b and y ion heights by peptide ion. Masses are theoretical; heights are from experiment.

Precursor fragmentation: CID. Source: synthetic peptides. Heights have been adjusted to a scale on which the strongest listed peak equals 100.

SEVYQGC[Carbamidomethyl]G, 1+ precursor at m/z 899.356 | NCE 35
824.32(100%) b7, 584.21(70%) y5, 607.27(43%) b5, 683.28(36%) y6, 664.29(31%) b6, 421.15(27%) y4, 316.15(11%) b3, 479.21(10%) b4, 293.09(3%) y3

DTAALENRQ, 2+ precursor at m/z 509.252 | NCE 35
546.26(100%) y4, 659.35(77%) y5, 472.24(64%) b5, 359.16(53%) b4, 417.22(43%) y3, 871.43(41%) b8, 730.38(36%) y6, 401.21(29%) y7^2, 601.28(27%) b6, 288.12(19%) b3
801.42(19%) y7, 436.22(9%) b8^2, 217.08(8%) b2, 303.18(7%) y2, 147.08(5%) y1, 451.74(3%) y8^2, 715.33(3%) b7, 330.18(2%) y5^2, 365.70(1%) y6^2

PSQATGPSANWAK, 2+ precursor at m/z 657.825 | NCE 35
830.42(100%) y8, 931.46(76%) y9, 773.39(60%) y7, 1002.50(41%) y10, 384.19(22%) b4, 313.15(19%) b3, 485.24(19%) b5, 518.27(12%) y4, 404.23(10%) y3, 542.26(10%) b6
639.31(8%) b7, 1130.56(8%) y11, 565.78(6%) y11^2, 589.31(6%) y5, 609.30(6%) y12^2, 1217.59(6%) y12, 1168.54(5%) b12, 218.15(4%) y2, 387.20(4%) y7^2, 797.38(4%) b9
911.42(4%) b10, 1097.50(4%) b11, 466.24(3%) y9^2, 676.34(3%) y6, 338.67(2%) y6^2, 415.71(2%) y8^2, 726.34(2%) b8

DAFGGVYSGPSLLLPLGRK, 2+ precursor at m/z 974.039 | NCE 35
570.37(100%) y5, 1474.76(86%) b15, 916.53(81%) y18^2, 881.01(71%) y17^2, 1150.73(49%) y11, 1237.76(48%) y12, 1264.62(44%) b13, 1400.83(44%) y13, 683.46(37%) y6, 1093.71(30%) y10
1151.54(25%) b12, 796.54(24%) y7, 807.47(24%) y16^2, 1377.70(20%) b14, 700.92(18%) y13^2, 778.96(18%) y15^2, 797.35(13%) b8, 909.62(12%) y8, 473.32(8%) y4, 547.25(8%) b6
750.45(8%) y14^2, 951.42(7%) b10, 710.31(6%) b7, 854.37(6%) b9, 360.24(5%) y3, 448.18(5%) b5, 1613.94(5%) y16, 619.39(3%) y12^2, 900.99(3%) b18^2, 996.66(3%) y9
1499.89(3%) y14, 1556.92(3%) y15, 1587.84(3%) b16, 303.21(2%) y2, 1038.45(2%) b11, 334.14(1%) b3, 575.87(1%) y11^2

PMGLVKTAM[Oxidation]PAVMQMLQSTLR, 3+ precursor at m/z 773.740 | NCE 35
761.38(100%) y13^2, 922.47(83%) b17^2, 606.83(73%) b12^2, 717.43(68%) y6, 736.38(58%) b14^2, 945.49(57%) b9, 476.28(55%) y4, 604.34(55%) y5, 557.29(53%) b11^2, 976.52(53%) y8
801.90(52%) b15^2, 1107.56(52%) y9, 848.47(48%) y7, 687.87(47%) y12^2, 672.35(37%) b13^2, 858.44(37%) b16^2, 1046.06(33%) y19^2, 965.98(30%) b18^2, 1016.51(30%) b19^2, 389.25(28%) y3
727.42(23%) b7, 498.27(20%) b5, 1017.55(20%) y18^2, 1206.63(18%) y10, 911.47(15%) y16^2, 1073.05(15%) b20^2, 554.29(13%) y9^2, 1042.54(13%) b10, 1212.65(13%) b12, 288.20(12%) y2
399.21(12%) b4, 488.77(12%) y8^2, 626.37(12%) b6, 847.43(10%) y15^2, 961.01(10%) y17^2, 1113.58(10%) b11, 603.82(8%) y10^2, 639.34(8%) y11^2, 1111.58(8%) y20^2, 798.45(7%) b8
1343.69(7%) b13, 286.12(5%) b3, 359.22(5%) y6^2, 424.74(5%) y7^2, 796.90(5%) y14^2, 1374.72(5%) y12, 302.67(3%) y5^2, 313.69(3%) b6^2, 473.25(3%) b9^2, 364.21(2%) b7^2
1277.67(2%) y11

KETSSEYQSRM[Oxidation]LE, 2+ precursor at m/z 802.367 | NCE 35
728.84(100%) b12^2, 942.43(51%) y7, 1346.59(44%) y11, 651.31(36%) y5, 779.37(28%) y6, 1475.63(27%) y12, 672.30(26%) b11^2, 1245.54(23%) y10, 662.30(22%) b6, 953.42(21%) b8
1158.51(21%) y9, 738.32(19%) y12^2, 1071.48(18%) y8, 598.78(15%) b10^2, 825.36(12%) b7, 1196.55(12%) b10, 564.28(9%) y4, 1040.45(7%) b9, 258.14(6%) b2, 359.19(6%) b3
408.18(5%) y3, 673.80(5%) y11^2, 446.22(4%) b4, 533.26(4%) b5, 261.14(2%) y2, 623.27(2%) y10^2, 1343.59(1%) b11

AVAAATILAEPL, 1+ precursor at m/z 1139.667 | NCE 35
911.52(100%) b10, 782.48(16%) b9, 711.44(10%) b8, 598.36(4%) b7, 1008.57(2%) b11

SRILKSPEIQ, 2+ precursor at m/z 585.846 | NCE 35
512.81(100%) b9^2, 598.40(64%) b5, 470.31(40%) b4, 911.53(32%) b8, 1024.61(32%) b9, 486.26(29%) y4, 685.44(21%) b6, 573.29(17%) y5, 260.16(15%) y2, 456.27(14%) b8^2
701.38(8%) y6, 244.14(7%) b2, 927.55(7%) y8, 357.22(5%) b3, 814.47(5%) y7, 782.49(4%) b7, 391.75(3%) b7^2, 542.33(3%) y9^2, 299.71(2%) b5^2, 389.20(2%) y3
464.28(2%) y8^2

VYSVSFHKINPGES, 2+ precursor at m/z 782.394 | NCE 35
729.87(100%) b13^2, 1175.62(87%) b10, 389.17(48%) y4, 881.45(35%) y8, 1115.55(35%) y10, 651.33(33%) y12^2, 1061.58(25%) b9, 744.39(22%) y7, 1028.52(19%) y9, 503.21(14%) y5
665.35(14%) b12^2, 820.40(12%) b7, 948.49(11%) b8, 607.81(10%) y11^2, 732.86(10%) y13^2, 1301.65(8%) y12, 558.28(6%) y10^2, 636.84(6%) b11^2, 350.17(5%) b3, 235.09(4%) y2
263.14(4%) b2, 616.29(3%) y6, 1214.62(3%) y11, 441.23(2%) y8^2, 588.31(2%) b10^2, 683.34(2%) b6, 292.11(1%) y3, 514.76(1%) y9^2, 536.27(1%) b5

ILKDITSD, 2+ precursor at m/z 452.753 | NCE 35
678.33(100%) y6, 435.21(32%) y4, 227.18(27%) b2, 684.43(22%) b6, 221.08(17%) y2, 791.41(16%) y7, 583.38(15%) b5, 771.46(12%) b7, 322.12(11%) y3, 386.23(6%) b7^2
396.21(6%) y7^2, 550.24(5%) y5, 355.27(4%) b3, 134.04(3%) y1, 470.30(2%) b4, 342.72(1%) b6^2

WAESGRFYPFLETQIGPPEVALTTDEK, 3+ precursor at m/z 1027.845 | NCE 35
1256.64(100%) y12, 913.45(76%) b15^2, 1199.62(72%) y11, 941.96(62%) b16^2, 856.91(34%) b14^2, 997.45(28%) b8, 600.31(23%) y11^2, 1369.72(19%) y13, 777.40(11%) y7, 593.28(9%) y5
1102.56(9%) y10, 1153.07(9%) b20^2, 1103.53(8%) b19^2, 685.36(7%) y13^2, 742.35(7%) b12^2, 876.47(7%) y8, 1005.51(7%) y9, 1245.13(7%) b22^2, 1354.66(7%) b11, 1882.91(7%) b16
628.82(6%) y12^2, 706.36(6%) y6, 1188.59(6%) b21^2, 1295.65(6%) b23^2, 792.88(5%) b13^2, 834.39(5%) b7, 920.98(5%) y17^2, 990.49(5%) b17^2, 1241.57(5%) b10, 1483.70(5%) b12
1825.89(5%) b15, 492.23(4%) y4, 677.83(4%) b11^2, 799.92(4%) y15^2, 1124.57(4%) y20^2, 687.32(3%) b6, 1094.51(3%) b9, 1412.71(3%) y25^2, 1712.81(3%) b14, 387.17(2%) b3
551.78(2%) y10^2, 749.39(2%) y14^2, 1043.04(2%) y19^2, 1198.11(2%) y21^2, 1304.67(2%) y23^2, 1346.18(2%) b24^2, 1348.18(2%) y24^2, 1403.69(2%) b25^2, 1468.21(2%) b26^2, 1497.78(2%) y14
1584.75(2%) b13, 391.18(1%) y3, 621.29(1%) b10^2, 864.44(1%) y16^2, 994.51(1%) y18^2, 1276.16(1%) y22^2

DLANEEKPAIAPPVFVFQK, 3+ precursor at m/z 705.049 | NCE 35
481.28(100%) y8^2, 961.55(58%) y8, 1152.59(40%) b11, 576.80(30%) b11^2, 864.50(21%) y7, 943.01(20%) y17^2, 516.80(15%) y9^2, 672.28(14%) b6, 907.50(12%) y16^2, 668.38(11%) y5
625.32(10%) b12^2, 1081.55(10%) b10, 850.47(9%) y15^2, 541.28(8%) b10^2, 657.38(7%) y12^2, 800.38(7%) b7, 984.02(7%) b18^2, 1032.59(7%) y9, 673.85(6%) b13^2, 785.95(5%) y14^2
796.92(5%) b15^2, 919.99(5%) b17^2, 968.47(5%) b9, 432.75(4%) y7^2, 543.24(4%) b5, 767.45(4%) y6, 897.43(4%) b8, 229.12(3%) b2, 484.74(3%) b9^2, 521.31(3%) y4
573.34(3%) y10^2, 608.86(3%) y11^2, 721.43(3%) y13^2, 300.16(2%) b3, 414.20(2%) b4, 422.24(2%) y3, 723.39(2%) b14^2, 846.45(2%) b16^2, 261.16(1%) y4^2, 449.22(1%) b8^2